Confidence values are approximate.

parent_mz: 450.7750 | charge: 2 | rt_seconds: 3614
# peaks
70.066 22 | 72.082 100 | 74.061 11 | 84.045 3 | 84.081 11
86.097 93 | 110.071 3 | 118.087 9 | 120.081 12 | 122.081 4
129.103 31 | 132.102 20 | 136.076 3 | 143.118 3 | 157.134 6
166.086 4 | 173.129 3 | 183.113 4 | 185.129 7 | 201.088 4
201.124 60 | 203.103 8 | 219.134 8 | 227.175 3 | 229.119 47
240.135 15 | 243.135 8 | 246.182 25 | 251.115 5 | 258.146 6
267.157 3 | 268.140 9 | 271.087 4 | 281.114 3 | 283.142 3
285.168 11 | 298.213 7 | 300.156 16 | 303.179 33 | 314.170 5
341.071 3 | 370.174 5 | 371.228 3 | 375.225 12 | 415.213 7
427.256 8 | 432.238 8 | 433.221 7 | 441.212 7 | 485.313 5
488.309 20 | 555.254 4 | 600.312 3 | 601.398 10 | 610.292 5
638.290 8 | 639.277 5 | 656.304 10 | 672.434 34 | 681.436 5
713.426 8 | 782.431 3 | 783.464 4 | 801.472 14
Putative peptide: VEAILEKV, confident, 99%
Modified residues: none
Chemical formula: C41H73N9O13
Calculated mass: 899.5328 Da
Share of listed intensity explained: 64%
Protein match: BAG family molecular chaperone regulator 3 (BAG3, O95817)
Residues: 425-432
Taxon: Homo sapiens
Precursor neutral mass: 899.535 Da
Order not shown by the fragments: none
Ion assignments:
imm V: 72.082
imm E-H2O: 84.045
imm K-NH3: 84.081
imm L/I: 86.097
y1: 118.087
int. AI-CO: 157.134
int. AI: 185.129
int. EA: 201.088
a2: 201.124
int. IL: 227.175
b2: 229.119
int. EK-H2O: 240.135
int. LE: 243.135
y2: 246.182
int. EK: 258.146
int. AIL: 298.213
b3: 300.156
int. EAI: 314.170
int. LEK: 371.228
y3: 375.225
int. EAIL: 427.256
y4: 488.309
y5: 601.398
y6: 672.434
b7: 783.464
y7: 801.472

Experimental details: The sample analysed here came from Homo sapiens. Sample conditions: extract: MHC class I immunoprecipitated peptides. The spectra come from peptides that were not subjected to protease digestion. Which instrument? orbitrap.